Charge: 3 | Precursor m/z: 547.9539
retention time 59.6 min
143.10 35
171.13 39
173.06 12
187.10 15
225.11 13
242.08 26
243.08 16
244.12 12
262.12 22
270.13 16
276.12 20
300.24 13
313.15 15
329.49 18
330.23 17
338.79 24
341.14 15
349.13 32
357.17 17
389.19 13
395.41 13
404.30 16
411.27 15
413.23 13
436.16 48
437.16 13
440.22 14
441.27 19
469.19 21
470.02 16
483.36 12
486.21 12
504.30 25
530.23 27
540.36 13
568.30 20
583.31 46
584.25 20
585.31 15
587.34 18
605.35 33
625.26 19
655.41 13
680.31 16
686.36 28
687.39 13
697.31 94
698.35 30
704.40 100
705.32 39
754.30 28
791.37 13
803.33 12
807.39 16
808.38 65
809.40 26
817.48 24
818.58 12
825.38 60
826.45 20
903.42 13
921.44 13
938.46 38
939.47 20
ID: FKLDTVLQNFSSDK (99%)
Theoretical neutral mass: 1640.8410 Da; Explained intensity: 54%; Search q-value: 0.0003; Protein match: Nebulin (NEB, P20929); Location: 407-420; Order not shown by the fragments: F1-K2, D13-K14
Fragment matches: 262.12 (y2), 349.13 (y3), 436.16 (y4), 583.31 (y5), 697.31 (y6), 825.38 (y7), 413.23 (y7++), 938.46 (y8), 276.12 (b2), 389.19 (b3), 504.30 (b4), 605.35 (b5), 704.40 (b6), 817.48 (b7), 530.23 (b9++), 680.31 (y6-NH3), 921.44 (y8-NH3), 587.34 (b5-H2O), 686.36 (b6-H2O), 437.16 (y4 13C), 584.25 (y5 13C), 698.35 (y6 13C), 705.32 (b6 13C), 818.58 (b7 13C), 826.45 (y7 13C), 939.47 (y8 13C)

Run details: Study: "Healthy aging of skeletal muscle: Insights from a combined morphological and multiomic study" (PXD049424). The sample derives from Homo sapiens. The sample: material: skeletal muscle biopsy; clinical group: healthy (no neuromuscular disorder); extract: whole tissue protein lysate, tryptic digest. Protein digestion was performed with trypsin. The instrument in this experiment was Orbitrap Fusion Lumos; ions were fragmented by HCD. Expect fragment mass errors of up to 0.5 m/z.